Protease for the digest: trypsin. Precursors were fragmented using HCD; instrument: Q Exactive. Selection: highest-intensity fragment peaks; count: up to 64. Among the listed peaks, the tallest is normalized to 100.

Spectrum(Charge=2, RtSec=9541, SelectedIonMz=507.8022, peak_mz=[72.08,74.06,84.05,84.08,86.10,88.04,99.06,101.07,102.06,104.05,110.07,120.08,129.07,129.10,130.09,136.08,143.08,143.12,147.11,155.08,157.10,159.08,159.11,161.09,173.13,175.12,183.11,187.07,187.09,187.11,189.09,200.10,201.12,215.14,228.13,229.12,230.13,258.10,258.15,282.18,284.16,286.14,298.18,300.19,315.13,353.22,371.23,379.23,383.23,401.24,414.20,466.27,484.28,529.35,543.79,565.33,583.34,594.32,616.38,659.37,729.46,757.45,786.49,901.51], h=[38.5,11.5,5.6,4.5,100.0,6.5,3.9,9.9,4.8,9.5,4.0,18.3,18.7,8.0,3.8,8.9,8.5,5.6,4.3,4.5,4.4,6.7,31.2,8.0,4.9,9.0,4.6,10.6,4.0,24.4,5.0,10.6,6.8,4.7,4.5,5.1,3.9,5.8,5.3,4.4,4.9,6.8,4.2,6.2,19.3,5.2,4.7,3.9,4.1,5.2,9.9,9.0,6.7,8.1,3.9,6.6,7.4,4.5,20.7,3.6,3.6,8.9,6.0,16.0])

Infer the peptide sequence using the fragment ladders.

The precursor m/z of 507.8022 at charge 2+ translates to a neutral mass of 1013.590 Da.

y series read C-terminus first; origin at water plus a proton (19.018):
y1 175.12: +156.10 = R
y? 529.35: +354.23 = an unassigned stretch
y? 616.38: +87.03 = S
y? 729.46: +113.08 = L/I
y? 786.49: +57.03 = G
y? 901.51: +115.02 = maybe D
The last y ion falls 113.09 short of MH+, which corresponds to L/I

b series, read from the N-terminus, beginning at a proton (1.007):
b2 229.12: +228.11 = a gap, perhaps D + L/I, or E + V, or M + P
b3 286.14: +57.02 = G

Putting the steps together: L<gap 115.02>GLS<gap 354.23>R. This is not a full sequence. L stands for leucine or isoleucine, which have the same mass.

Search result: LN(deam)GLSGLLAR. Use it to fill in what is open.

115.02 Da is N(deam), whose residues add up to 115.027.
354.23 Da is GLLA, whose residues add up to 354.227.
The whole peptide comes to 1013.587 Da, against 1013.590 measured.

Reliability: 99%
Peak labels: y1 (175.12) | y5 (529.35) | y6 (616.38) | y7 (729.46) | y8 (786.49) | y9 (901.51) | b2 (229.12) | b3 (286.14) | a2 (201.12) | a3 (258.15) | LSGL internal (371.23) | L/I immonium (86.10)